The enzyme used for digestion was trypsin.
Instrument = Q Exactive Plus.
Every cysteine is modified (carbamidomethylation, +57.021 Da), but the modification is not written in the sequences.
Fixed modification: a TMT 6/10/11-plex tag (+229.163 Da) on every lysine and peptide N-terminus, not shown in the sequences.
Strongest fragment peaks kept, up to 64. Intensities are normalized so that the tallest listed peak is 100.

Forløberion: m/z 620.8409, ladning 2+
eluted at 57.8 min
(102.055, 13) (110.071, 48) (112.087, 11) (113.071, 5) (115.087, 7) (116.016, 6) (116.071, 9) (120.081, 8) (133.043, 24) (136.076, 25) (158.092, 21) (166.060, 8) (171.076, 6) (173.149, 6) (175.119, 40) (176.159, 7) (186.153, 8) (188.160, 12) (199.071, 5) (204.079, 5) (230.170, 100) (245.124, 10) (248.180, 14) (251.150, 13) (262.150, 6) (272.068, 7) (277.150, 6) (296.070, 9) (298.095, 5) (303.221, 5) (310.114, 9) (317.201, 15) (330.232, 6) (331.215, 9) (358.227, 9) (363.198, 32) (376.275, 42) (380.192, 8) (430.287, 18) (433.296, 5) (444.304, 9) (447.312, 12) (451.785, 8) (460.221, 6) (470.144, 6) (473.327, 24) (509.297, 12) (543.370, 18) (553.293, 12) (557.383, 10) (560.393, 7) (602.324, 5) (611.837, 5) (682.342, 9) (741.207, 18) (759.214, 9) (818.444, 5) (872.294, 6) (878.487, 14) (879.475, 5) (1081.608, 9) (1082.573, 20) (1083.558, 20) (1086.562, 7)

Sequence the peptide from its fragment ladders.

Precursor m/z 620.8409 at 2+ works out to 1239.667 Da neutral mass.

y series, reading in from the C-terminus, initial value water plus a proton (19.018):
y1 175.119: +156.101 = R
y2 262.150: +87.031 = S
y3 363.198: +101.048 = T
Delta mass, final y ion to intact peptide (MH+): 877.48 = unidentified residues

From a start of one proton (1.007), the b ions read from the N-terminal end:
b1 331.215: +330.208 = T with the terminal +229.16
b2 430.287: +99.072 = V
b3 543.370: +113.083 = L/I
b(n) 878.487: +335.117 = unidentified residues
What is left from the last b ion to MH+ less water: 344.18 = unidentified residues

What the steps support is TVL<335.117>TSR; they leave the rest open. L is written for L/I.

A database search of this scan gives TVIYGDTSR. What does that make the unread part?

YGD accounts for the 335.117 gap (calc. 335.112).
Whole peptide: calculated 1239.666 Da, measured 1239.667.

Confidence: very strong
Annotated peaks:
  175.119 y1 +R
  262.150 y2 +S
  363.198 y3 +T
  331.215 b1 +T
  430.287 b2 +V
  543.370 b3 +I
  878.487 b6 +YGD
  158.092 y1-NH3
  245.124 y2-NH3
  303.221 a1
  611.837 prec-H2O 2+
  112.087 imm(R-NH3)
  136.076 imm(Y)
  230.170 tag ion